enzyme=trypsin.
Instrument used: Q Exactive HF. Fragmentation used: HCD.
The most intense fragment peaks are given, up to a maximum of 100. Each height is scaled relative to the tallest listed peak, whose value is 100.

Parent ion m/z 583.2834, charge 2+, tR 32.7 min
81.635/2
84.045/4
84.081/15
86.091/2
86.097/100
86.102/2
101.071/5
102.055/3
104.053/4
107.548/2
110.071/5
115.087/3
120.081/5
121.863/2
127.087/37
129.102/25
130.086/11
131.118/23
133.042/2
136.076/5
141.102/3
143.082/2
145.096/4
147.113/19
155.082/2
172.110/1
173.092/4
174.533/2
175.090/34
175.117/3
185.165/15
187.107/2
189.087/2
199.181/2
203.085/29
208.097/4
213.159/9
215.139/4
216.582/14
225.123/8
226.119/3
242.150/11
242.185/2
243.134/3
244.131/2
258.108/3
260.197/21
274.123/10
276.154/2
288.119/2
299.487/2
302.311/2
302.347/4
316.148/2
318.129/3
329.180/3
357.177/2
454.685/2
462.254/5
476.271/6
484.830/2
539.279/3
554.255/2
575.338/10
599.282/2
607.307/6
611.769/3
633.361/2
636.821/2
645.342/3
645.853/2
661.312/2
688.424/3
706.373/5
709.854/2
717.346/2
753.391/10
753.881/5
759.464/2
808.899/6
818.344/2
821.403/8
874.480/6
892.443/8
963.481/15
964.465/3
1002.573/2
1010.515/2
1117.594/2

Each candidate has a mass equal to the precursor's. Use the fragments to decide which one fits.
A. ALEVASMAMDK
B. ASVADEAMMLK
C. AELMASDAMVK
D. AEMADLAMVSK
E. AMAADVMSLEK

It is E, AMAADVMSLEK. The number of matched b and y ions is 1 for A, 3 for B, 1 for C, 1 for D and 10 for E.

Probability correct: 99%
Interpreted peaks: 84.045 = E-H2O immonium; 84.081 = K-NH3 immonium; 86.097 = L/I immonium; 102.055 = E immonium; 104.053 = M immonium; 115.087 = int(AA-CO); 129.102 = y1-H2O; 130.086 = y1-NH3; 143.082 = int(AA); 147.113 = y1; 175.090 = a2; 203.085 = b2; 215.139 = int(LE-CO); 225.123 = int(LE-H2O); 243.134 = int(LE); 258.108 = int(AAD); 274.123 = b3; 276.154 = y2; 357.177 = int(AADV); 476.271 = y4; 607.307 = y5; 706.373 = y6; 821.403 = y7; 892.443 = y8; 963.481 = y9
Looks chimeric with: LQSETADKDAIISDLK, 3+, precursor 582.97. Ions: 242.150 = b2; 260.197 = y2; 329.180 = b3; 462.254 = y4; 575.338 = y5; 688.424 = y6; 759.464 = y7